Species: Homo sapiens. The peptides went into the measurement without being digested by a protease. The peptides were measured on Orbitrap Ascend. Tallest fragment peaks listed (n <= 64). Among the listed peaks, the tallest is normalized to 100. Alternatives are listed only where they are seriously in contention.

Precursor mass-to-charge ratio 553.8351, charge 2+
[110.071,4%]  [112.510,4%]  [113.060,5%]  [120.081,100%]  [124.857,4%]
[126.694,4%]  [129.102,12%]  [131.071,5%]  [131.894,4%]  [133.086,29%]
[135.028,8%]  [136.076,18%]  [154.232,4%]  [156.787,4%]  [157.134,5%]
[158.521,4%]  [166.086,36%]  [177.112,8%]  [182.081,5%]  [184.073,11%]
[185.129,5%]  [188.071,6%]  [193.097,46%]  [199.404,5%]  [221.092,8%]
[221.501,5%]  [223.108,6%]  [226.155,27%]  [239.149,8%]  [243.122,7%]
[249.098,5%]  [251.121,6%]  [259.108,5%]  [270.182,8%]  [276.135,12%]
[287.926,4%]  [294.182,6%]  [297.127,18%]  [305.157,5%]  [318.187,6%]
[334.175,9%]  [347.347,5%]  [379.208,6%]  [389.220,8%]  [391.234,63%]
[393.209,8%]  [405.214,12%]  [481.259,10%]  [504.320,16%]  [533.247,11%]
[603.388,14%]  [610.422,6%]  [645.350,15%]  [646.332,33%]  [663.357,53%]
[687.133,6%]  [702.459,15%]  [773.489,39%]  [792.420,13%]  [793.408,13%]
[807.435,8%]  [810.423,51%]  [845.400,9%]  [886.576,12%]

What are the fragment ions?
120.081 imm(F), 136.076 imm(Y), 157.134 internal-IA-CO, 166.086 y1, 185.129 internal-IA, 193.097 a2, 221.092 b2, 226.155 internal-PK, 270.182 internal-AVV, 294.182 y2, 334.175 b3, 391.234 y3, 405.214 b4, 504.320 y4, 603.388 y5, 702.459 y6, 773.489 y7, 886.576 y8

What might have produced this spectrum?
GYIAVVLPKF
Reliability: very strong
Could also be: -

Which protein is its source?
Protein Abitram (ABITRAM, Q9NX38), residues 141 to 150.